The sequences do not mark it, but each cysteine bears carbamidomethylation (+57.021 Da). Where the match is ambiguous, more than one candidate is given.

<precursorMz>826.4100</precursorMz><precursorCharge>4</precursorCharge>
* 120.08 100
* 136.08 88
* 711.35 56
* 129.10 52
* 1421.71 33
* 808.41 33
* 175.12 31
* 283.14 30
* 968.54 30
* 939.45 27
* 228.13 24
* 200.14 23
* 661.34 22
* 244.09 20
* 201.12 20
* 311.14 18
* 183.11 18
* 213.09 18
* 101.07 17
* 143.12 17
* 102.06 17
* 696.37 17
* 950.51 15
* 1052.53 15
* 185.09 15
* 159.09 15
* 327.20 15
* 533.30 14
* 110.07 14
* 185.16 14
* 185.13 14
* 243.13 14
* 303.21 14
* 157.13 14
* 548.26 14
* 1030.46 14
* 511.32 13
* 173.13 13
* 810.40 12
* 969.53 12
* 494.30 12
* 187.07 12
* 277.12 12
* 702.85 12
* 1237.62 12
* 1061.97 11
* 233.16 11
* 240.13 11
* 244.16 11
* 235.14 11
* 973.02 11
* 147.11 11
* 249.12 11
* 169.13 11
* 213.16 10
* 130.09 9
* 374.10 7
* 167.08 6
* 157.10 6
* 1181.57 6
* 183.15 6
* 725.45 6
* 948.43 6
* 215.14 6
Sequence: QVVIALTGGELVYFEM(ox)DPSGQLNEYTERK (0.99)
Formula: C146H228N36O49S
Theoretical neutral mass: 3301.6177 Da
Precursor error: -2.0 ppm
Matched intensity: 73%
Bond coverage: 14 of 28
Protein match: Splicing factor 3B subunit 3 (SF3B3, Q15393)
Protein's organism: Homo sapiens
Annotated peaks: y1 at 147.11; y2 at 303.21; y4 at 533.30; y5 at 696.37; y7 at 939.45; y8 at 1052.53; y10 at 1237.62; y12 at 1421.71; y12²⁺ at 711.35; y17²⁺ at 1061.97; b2 at 228.13; b3 at 327.20; b5 at 511.32; b7 at 725.45; b10 at 968.54; y1-H2O at 129.10; y1-NH3 at 130.09; y12-NH3²⁺ at 702.85; b5-NH3 at 494.30; b10-H2O at 950.51; a1 at 101.07; a2 at 200.14; internal PS-CO at 157.10; internal IA-CO at 157.13; internal PS-H2O at 167.08; internal PS at 185.09; internal IA at 185.13; internal VI-CO at 185.16; internal GE at 187.07; internal DP at 213.09; internal VI at 213.16; internal LT at 215.14; internal EL at 243.13; internal NE at 244.09; internal FE-CO at 249.12; internal FE at 277.12; internal YF-CO at 283.14; internal YF at 311.14; imm. E at 102.06; imm. F at 120.08; imm. Y at 136.08

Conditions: The sample was sourced from Homo sapiens. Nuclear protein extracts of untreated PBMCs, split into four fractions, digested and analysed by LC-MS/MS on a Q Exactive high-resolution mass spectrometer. Recorded for this sample: material: peripheral blood mononuclear cells; treatment: untreated control; extract: nuclear proteins; method: Q Exactive LC-MS/MS. The proteins were cleaved with trypsin. Peptides were fragmented with HCD.